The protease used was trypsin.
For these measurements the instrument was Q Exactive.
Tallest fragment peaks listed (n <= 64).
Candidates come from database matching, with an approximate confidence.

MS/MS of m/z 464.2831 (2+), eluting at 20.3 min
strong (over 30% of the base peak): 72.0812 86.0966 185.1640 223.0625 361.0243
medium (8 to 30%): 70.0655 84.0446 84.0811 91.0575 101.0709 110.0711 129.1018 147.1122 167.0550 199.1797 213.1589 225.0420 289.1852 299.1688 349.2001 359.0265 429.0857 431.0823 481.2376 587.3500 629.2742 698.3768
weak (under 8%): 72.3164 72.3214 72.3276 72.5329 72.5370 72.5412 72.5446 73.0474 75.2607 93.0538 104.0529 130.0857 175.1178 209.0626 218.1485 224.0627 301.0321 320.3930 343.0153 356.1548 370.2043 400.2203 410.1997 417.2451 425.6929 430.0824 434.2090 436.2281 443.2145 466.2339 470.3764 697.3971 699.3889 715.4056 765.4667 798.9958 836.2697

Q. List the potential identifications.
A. LVQGLQAAK - secure, 99%

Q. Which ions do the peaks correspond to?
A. 72.0812 is imm(V) | 84.0446 is imm(Q-NH3) | 84.0811 is imm(K-NH3) | 86.0966 is imm(L/I) | 101.0709 is imm(Q) | 129.1018 is y1-H2O | 130.0857 is y1-NH3 | 147.1122 is y1 | 185.1640 is a2 | 213.1589 is b2 | 218.1485 is y2 | 289.1852 is y3 | 299.1688 is int. QGL | 370.2043 is int. GLQA | 400.2203 is y4-NH3 | 417.2451 is y4 | 587.3500 is y6 | 698.3768 is y7-NH3 | 715.4056 is y7